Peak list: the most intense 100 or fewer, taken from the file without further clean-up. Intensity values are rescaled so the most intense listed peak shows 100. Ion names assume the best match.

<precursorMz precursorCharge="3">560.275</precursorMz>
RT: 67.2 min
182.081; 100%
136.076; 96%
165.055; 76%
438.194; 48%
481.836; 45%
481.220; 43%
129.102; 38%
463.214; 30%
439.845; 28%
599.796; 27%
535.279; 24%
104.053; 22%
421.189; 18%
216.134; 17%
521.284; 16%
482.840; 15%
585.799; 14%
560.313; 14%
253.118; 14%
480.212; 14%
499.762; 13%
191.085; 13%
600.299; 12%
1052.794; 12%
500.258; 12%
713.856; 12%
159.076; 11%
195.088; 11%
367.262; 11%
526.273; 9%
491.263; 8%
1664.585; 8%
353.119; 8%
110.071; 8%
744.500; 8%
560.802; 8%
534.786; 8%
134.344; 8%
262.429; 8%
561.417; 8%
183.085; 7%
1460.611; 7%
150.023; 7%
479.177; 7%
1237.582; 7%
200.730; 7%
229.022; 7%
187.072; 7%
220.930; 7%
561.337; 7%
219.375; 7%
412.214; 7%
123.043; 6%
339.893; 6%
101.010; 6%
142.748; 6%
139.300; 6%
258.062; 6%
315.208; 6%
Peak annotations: 182.081 [y1+]; 253.118 [y2+]; 481.220 [y4+]; 499.762 [b9++]; 535.279 [b10++]; 599.796 [b11++]; 713.856 [b13++]; 463.214 [y4-H2O+]; 526.273 [b10-H2O++]; 191.085 [a2+]; 159.076 [internal DA-CO]; 187.072 [internal DA]; 195.088 [internal GH]; 216.134 [internal SK]; 104.053 [immonium M]; 110.071 [immonium H]; 136.076 [immonium Y]; 183.085 [y1+ isotope]; 600.299 [b11++ isotope]
Hits:
* MSKTKGHLDAELDAY, probability 0.90
Mods: none | Theoretical neutral mass: 1677.8032 Da | Share of listed intensity explained: 47% | Backbone bonds with an ion: 5 of 14 | Source protein: Chromatin target of PRMT1 protein (CHTOP, Q9Y3Y2) | Residues: 224-238 | Neutral mass: 1677.803 Da | Order not shown by the fragments: M1-D9, L12-D13

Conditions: Origin (species): Homo sapiens. Experimental condition: material: peripheral blood mononuclear cells; clinical group: acute myeloid leukemia; extract: HLA-bound peptides (immunoprecipitation). The samples were not digested with a protease. Fragmented using HCD.